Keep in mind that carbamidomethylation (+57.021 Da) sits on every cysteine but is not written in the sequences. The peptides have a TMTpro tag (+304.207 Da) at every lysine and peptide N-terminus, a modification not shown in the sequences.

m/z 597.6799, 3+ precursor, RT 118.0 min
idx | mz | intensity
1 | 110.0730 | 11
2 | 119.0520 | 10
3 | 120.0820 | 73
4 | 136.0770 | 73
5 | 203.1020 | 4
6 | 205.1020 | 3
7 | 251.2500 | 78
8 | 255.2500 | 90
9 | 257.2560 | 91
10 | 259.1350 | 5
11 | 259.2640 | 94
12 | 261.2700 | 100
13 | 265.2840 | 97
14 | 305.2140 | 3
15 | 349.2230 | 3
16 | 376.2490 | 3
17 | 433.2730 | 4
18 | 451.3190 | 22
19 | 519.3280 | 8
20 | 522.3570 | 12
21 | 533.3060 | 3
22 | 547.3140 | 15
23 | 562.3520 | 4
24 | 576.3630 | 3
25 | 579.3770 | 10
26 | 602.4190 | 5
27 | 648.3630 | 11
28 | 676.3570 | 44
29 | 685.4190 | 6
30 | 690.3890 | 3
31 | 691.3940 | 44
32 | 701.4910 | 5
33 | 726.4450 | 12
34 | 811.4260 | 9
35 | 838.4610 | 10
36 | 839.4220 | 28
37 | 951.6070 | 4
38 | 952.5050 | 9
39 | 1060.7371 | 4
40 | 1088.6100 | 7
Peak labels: 120.08 immonium F, 136.08 immonium Y, 305.21 whole tag, 376.25 b1, 433.27 b2, 451.32 y1, 547.31 b3, 562.35 y2-17, 579.38 y2, 648.36 a4, 676.36 b4, 726.45 y3, 811.43 a5, 839.42 b5, 952.51 b6
Peptide matches:
#1 AGNEYLIFQK	high
Modified residues: only the fixed ones; Formula: C71[13C]14H133N15[15N]4O22; Bonds covered: 9 of 9; Stretches of unproven order: none

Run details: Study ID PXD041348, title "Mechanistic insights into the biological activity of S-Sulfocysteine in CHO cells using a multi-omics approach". The origin of the sample is Cricetulus griseus. The sample: run type: fraction series; strain: CHO-K1 GS; material: cells; extract: tryptic peptides, high pH reversed-phase fraction; fraction: fraction 3. The digesting enzyme was trypsin. Instrument: timsTOF Pro.